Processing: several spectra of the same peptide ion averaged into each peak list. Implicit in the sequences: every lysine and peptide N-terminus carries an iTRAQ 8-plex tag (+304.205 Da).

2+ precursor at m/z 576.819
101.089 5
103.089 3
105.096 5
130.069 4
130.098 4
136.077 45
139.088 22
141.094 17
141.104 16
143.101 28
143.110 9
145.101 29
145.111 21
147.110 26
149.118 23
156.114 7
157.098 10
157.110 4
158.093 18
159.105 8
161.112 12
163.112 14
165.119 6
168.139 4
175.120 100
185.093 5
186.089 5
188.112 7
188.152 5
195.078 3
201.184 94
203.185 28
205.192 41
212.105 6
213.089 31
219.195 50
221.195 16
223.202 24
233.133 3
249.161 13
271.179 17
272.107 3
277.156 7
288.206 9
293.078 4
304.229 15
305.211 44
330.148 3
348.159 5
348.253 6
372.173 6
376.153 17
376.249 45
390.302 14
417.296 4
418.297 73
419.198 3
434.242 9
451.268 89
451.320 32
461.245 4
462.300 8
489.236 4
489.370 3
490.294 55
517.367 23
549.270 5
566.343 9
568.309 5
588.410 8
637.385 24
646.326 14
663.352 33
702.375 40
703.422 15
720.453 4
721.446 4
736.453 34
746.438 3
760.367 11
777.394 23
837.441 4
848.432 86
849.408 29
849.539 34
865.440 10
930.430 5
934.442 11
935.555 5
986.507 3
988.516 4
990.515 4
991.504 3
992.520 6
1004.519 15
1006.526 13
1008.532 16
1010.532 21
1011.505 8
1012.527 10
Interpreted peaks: imm. Y (136.077), y1-H2O+ (157.110), y1-NH3+ (158.093), y1+ (175.120), y2-NH3+ (271.179), y2+ (288.206), tag ion (305.211), a1+ (348.253), int. PDY (376.153), b1+ (376.249), y3-NH3+ (434.242), y3+ (451.268), a2+ (462.300), int. PDYL (489.236), b2+ (490.294), y4-NH3+ (549.270), parent-NH3++ (568.309), y5-NH3+ (646.326), y5+ (663.352), b4+ (702.375), y6-NH3+ (760.367), y6+ (777.394), a5+ (837.441), b5+ (865.440)
ID: ANPDYLR
Assignment confidence: 98%
Monoisotopic mass: 1151.6242 Da
Share of listed intensity explained: 34%
Cleavages seen: 5 of 6
From protein: Intermembrane phospholipid transport system binding protein MlaC (mlaC, P0ADV7)
Position in protein: 51-57

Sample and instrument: The sample is from Escherichia coli. Fragmentation method: HCD.